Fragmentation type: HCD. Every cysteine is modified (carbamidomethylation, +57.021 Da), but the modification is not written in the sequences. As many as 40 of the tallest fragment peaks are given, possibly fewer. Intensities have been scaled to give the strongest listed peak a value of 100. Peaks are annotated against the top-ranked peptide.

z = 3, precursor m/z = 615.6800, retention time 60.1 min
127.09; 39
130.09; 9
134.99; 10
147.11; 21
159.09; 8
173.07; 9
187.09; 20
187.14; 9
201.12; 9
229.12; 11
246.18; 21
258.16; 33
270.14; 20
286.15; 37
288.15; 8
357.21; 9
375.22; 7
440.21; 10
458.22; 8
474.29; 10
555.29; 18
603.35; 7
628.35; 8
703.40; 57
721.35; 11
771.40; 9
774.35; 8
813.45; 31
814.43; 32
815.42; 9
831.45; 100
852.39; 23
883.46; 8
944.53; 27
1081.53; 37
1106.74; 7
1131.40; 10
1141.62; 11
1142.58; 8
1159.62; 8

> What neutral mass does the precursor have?
In daltons, 1844.018, from (m/z − 1.00728) × 3.

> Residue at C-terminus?
It is lysine (K).

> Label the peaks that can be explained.
147.11 -> y1, 246.18 -> y2, 375.22 -> y3, 474.29 -> y4, 703.40 -> y6, 831.45 -> y7, 944.53 -> y8, 1159.62 -> y10, 286.15 -> b2, 130.09 -> y1-NH3, 357.21 -> y3-H2O, 813.45 -> y7-H2O, 814.43 -> y7-NH3, 1141.62 -> y10-H2O, 628.35 -> y11-NH3++, 555.29 -> b5-H2O, 883.46 -> b8-H2O, 258.16 -> a2, 201.12 -> SI internal, 229.12 -> VE internal, 270.14 -> SSI-H2O internal, 288.15 -> SSI internal, 159.09 -> imm(W)

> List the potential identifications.
1. VWSSIINTLQTQVEVK (probable, 90%)

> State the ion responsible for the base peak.
Peak m/z 831.45 -> y7: the last 7 residues (QTQVEVK), charge 1+.

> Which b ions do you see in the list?
b2.

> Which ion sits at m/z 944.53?
Peak at m/z 944.53, assigned y8: the last 8 residues (LQTQVEVK), charge 1+.